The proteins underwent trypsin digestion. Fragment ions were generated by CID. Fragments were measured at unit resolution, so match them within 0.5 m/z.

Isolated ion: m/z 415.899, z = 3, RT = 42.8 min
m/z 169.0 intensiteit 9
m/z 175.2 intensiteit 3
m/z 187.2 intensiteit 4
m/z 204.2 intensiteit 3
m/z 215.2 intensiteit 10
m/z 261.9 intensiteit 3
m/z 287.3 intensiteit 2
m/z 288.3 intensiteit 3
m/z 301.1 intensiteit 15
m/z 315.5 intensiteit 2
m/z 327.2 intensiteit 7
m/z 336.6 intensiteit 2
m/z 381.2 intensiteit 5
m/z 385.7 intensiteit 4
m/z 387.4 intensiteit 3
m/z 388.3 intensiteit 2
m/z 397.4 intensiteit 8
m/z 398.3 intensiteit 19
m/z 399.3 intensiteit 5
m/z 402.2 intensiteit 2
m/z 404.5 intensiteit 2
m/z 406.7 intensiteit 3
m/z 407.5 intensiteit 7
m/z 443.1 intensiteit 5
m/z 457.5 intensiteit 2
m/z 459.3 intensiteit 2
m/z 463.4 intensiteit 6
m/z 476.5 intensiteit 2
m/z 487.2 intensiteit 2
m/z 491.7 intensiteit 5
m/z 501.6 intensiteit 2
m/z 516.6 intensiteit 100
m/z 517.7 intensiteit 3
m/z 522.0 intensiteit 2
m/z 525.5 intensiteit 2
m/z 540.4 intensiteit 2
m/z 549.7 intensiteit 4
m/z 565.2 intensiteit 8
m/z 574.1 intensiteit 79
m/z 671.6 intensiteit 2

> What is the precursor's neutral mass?
1244.675 Da = 3 × (m/z − 1.00728).

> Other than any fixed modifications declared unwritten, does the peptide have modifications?
Nope.

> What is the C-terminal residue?
K (lysine).

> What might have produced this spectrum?
VDFNVPLKEGK
Confidence: 99%
Other possibilities: none close

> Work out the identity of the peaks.
516.6 y9²⁺; 574.1 y10²⁺; 215.2 b2; 385.7 y7²⁺; 204.2 y2; 457.5 b8²⁺; 459.3 b4-NH3

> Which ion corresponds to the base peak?
Ion: y9²⁺. m/z: 516.6. Corresponds to the last 9 residues (FNVPLKEGK), charge 2+.